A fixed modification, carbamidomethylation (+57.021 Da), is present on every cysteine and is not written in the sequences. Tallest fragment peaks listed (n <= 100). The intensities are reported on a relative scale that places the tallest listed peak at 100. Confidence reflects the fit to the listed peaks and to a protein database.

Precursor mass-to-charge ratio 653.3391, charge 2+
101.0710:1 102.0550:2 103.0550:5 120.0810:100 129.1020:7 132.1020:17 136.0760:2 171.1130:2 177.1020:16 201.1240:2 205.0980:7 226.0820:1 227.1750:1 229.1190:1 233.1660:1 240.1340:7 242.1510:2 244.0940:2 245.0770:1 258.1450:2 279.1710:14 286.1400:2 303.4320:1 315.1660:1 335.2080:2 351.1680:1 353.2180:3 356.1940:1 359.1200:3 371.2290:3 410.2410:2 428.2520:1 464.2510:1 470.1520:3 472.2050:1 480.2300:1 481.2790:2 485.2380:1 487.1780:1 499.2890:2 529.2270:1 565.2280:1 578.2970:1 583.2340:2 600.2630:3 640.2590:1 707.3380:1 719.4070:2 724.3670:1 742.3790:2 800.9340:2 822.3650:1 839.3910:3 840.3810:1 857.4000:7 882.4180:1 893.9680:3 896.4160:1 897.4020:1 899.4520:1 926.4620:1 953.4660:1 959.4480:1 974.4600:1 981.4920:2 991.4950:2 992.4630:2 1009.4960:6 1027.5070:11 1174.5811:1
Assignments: immonium Q (101.0710), a_1 (102.0550), immonium F (120.0810), y_1 (132.1020), int. LG (171.1130), int. GF-CO (177.1020), int. DL-CO (201.1240), int. GF (205.0980), int. NE-H2O (226.0820), int. DL (229.1190), b_2-H2O (240.1340), int. LQ (242.1510), int. NE (244.0940), int. ED (245.0770), b_2 (258.1450), y_2 (279.1710), int. DLG (286.1400), b_3-H2O (353.2180), int. LQN (356.1940), int. NED (359.1200), b_3 (371.2290), int. NEDL (472.2050), b_4-H2O (481.2790), int. LQNE (485.2380), int. QNED (487.1780), b_4 (499.2890), b_6-H2O (724.3670), b_6 (742.3790), b_7-H2O (839.3910), b_7-NH3 (840.3810), b_7 (857.4000), b_8-NH3 (953.4660), b_9-H2O (1009.4960), b_9 (1027.5070), b_10 (1174.5811)
Call: EKLQNEDLGFL - 0.98
Modified residues: none
Chemical formula: C58H92N14O20
Mass error: +1.8 ppm

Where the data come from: Proteins were subjected to digestion with trypsin. Spectra from Q Exactive HF-X.